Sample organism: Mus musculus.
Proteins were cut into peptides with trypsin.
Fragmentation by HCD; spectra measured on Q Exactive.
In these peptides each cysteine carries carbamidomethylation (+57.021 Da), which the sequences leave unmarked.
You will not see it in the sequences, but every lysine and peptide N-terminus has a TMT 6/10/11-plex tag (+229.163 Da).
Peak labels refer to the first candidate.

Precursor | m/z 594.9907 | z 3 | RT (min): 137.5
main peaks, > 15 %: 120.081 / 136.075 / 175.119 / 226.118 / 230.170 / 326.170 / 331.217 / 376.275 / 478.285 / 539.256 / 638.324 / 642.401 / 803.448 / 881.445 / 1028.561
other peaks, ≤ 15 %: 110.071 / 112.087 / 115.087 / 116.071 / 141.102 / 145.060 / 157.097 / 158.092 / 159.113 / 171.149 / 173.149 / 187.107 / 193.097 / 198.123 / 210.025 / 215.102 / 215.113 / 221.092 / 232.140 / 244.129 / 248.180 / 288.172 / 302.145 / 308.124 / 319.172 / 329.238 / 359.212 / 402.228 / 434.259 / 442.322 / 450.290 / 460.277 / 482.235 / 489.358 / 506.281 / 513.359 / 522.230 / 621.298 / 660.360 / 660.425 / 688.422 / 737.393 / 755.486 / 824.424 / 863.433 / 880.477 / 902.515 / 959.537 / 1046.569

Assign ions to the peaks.
175.12 = y1 +R, 232.14 = y2 +G, 319.17 = y3 +S, 482.24 = y4 +Y, 539.26 = y5 +G, 638.32 = y6 +V, 737.39 = y7 +V, 824.42 = y8 +S, 881.45 = y9 +G, 331.22 = b1 +T, 478.29 = b2 +F, 688.42 = b4 +PL, 803.45 = b5 +D, 902.52 = b6 +V, 959.54 = b7 +G, 1046.57 = b8 +S, 158.09 = y1-NH3, 215.11 = y2-NH3, 302.15 = y3-NH3, 522.23 = y5-NH3, 621.30 = y6-NH3, 863.43 = y9-H2O, 460.28 = b2-H2O, 1028.56 = b8-H2O, 450.29 = a2, 660.43 = a4, 145.06 = int(GS), 157.10 = int(VG), 159.11 = int(SV-CO), 187.11 = int(SV), 193.10 = int(GY-CO), 215.10 = int(DV), 221.09 = int(GY), 226.12 = int(VGS-H2O), 244.13 = int(VGS), 308.12 = int(GYS), 326.17 = int(PLD), 112.09 = imm(R-NH3), 120.08 = imm(F), 136.08 = imm(Y), 230.17 = cleaved tag

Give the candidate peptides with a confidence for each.
  TFPLDVGSVVGYSGR, 99%

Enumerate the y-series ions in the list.
y1, y2, y3, y4, y5, y6, y7, y8 and y9.

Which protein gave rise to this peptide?
Prolyl endopeptidase (Prep, Q9QUR6), residues 374 to 388.